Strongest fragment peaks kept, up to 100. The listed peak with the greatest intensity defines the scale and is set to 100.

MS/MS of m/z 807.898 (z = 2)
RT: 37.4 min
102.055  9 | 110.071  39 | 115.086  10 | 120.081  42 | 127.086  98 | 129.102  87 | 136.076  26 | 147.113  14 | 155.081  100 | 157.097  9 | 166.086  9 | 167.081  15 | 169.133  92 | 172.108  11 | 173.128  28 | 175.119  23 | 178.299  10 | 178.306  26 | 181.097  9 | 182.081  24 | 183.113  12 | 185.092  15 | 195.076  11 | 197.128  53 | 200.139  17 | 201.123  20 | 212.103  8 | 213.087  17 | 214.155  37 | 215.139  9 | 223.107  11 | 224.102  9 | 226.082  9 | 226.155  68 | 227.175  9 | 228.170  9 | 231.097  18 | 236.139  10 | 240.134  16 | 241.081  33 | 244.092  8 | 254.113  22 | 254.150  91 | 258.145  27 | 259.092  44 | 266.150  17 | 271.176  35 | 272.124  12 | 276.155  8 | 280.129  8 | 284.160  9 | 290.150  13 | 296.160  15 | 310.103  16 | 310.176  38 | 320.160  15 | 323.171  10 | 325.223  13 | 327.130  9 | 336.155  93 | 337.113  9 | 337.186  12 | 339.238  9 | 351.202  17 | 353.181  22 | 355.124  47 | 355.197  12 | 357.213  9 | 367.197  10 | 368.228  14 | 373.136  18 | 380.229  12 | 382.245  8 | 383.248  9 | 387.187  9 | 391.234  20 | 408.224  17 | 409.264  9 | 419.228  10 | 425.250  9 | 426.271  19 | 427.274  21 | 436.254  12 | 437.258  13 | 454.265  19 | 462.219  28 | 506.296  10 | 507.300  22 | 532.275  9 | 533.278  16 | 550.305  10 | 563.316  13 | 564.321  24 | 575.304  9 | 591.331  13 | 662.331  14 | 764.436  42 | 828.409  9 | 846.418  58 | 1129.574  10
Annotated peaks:
mz,ion
147.11,y1 +K
276.16,y2 +E
462.22,y4 +GE
575.30,y5 +I
662.33,y6 +S
846.42,y8 +PS
1129.57,y11 +PSV
259.09,b2 +EE
373.14,b3 +N
129.10,y1-H2O
258.15,y2-H2O
387.19,y3-H2O
828.41,y8-H2O
241.08,b2-H2O
355.12,b3-H2O
102.06,a1
231.10,a2
Best candidate: EENLPSVPSSIGEEK
Posterior probability: 0.99
Close rivals: n/a
Modifications: none; Chemical formula: C68H111N17O28; Calculated mass: 1613.7784 Da; Bond coverage: 9 of 14; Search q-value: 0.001; Precursor neutral mass: 1613.781 Da

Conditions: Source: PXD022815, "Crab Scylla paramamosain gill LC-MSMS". Sample: Scylla paramamosain. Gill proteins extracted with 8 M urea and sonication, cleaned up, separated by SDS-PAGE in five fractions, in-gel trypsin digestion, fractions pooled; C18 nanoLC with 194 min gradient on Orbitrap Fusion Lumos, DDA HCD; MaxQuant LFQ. The proteins were cleaved with trypsin. Instrument: Orbitrap Fusion Lumos; fragmentation: HCD.